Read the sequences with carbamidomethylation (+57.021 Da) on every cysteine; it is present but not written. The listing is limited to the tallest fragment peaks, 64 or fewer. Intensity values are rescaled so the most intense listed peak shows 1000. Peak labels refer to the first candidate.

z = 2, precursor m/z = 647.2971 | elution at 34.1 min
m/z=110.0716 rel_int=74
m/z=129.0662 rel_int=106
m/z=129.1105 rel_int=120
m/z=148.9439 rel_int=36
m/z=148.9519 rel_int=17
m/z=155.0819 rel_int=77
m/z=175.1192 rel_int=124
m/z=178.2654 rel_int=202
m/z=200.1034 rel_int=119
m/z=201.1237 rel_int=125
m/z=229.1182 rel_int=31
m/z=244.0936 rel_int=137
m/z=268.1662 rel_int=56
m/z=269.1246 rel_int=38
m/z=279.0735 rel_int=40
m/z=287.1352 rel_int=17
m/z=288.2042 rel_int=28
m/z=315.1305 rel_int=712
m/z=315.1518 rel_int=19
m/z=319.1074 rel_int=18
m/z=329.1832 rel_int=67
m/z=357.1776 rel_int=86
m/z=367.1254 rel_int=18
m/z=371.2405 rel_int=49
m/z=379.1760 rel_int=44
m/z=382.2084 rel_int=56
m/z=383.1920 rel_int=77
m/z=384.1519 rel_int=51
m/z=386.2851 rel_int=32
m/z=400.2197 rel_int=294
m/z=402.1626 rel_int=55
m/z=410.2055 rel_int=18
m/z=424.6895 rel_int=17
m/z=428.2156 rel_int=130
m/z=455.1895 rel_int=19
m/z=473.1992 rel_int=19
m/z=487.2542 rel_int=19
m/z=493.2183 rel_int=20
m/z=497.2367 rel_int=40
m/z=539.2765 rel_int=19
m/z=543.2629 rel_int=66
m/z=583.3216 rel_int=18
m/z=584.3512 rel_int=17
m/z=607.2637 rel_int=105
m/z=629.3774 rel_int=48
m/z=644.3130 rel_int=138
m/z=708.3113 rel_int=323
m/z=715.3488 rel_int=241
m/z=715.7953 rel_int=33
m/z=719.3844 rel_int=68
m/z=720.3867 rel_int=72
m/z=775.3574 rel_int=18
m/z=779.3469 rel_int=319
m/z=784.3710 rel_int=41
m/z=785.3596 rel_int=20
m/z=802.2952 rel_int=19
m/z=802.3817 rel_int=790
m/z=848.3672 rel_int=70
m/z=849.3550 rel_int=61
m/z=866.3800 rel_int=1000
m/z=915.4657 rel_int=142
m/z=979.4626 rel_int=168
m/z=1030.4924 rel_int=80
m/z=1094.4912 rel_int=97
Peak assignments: y1 at 175.12, y3 at 379.18, y4 at 493.22, y5 at 607.26, y6 at 708.31, y7 at 779.35, y8 at 866.38, y9 at 979.46, y10 at 1094.49, b2 at 129.07, b3 at 200.10, b4 at 315.13, b5 at 428.22, y5-CH4SO at 543.26, y6-CH4SO at 644.31, y7-CH4SO at 715.35, y8-CH4SO at 802.38, y8-H2O at 848.37, y8-NH3 at 849.36, y8-H2O++ at 424.69, y9-CH4SO at 915.47, y10-CH4SO at 1030.49, b5-H2O at 410.21, b6-H2O at 497.24, a4 at 287.14, a5 at 400.22, internal IS at 201.12, internal DI at 229.12, internal GAD at 244.09, internal NGM(+15.99) at 319.11, internal GADI at 357.18
Rank 1: AGADISATNNGM(+15.99)R, 0.99
PTMs: oxidation on M12 | Calculated monoisotopic mass: 1292.5779 Da | Precursor error: +1.3 ppm | Backbone bonds with an ion: 10 of 12 | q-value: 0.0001 | Protein: UDP-N-acetylglucosamine 1-carboxyvinyltransferase (murA, Q2KCP0) | Protein positions: 281-293 | Species: Rhizobium etli | Measured neutral mass: 1292.580 Da | Order not shown by the fragments: A1-G2, G11-M12

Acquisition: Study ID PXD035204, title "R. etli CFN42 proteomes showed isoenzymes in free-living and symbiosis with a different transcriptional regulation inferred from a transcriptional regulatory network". The sample comes from Rhizobium etli CFN 42. Recorded for this sample: strain: CFN42; material: free-living cells; setting: free-living culture; time: 6 h growth; medium: minimal medium with ammonium chloride and succinate. The digest was prepared with trypsin. Mass spectrometer: LTQ. Fragmentation method: HCD.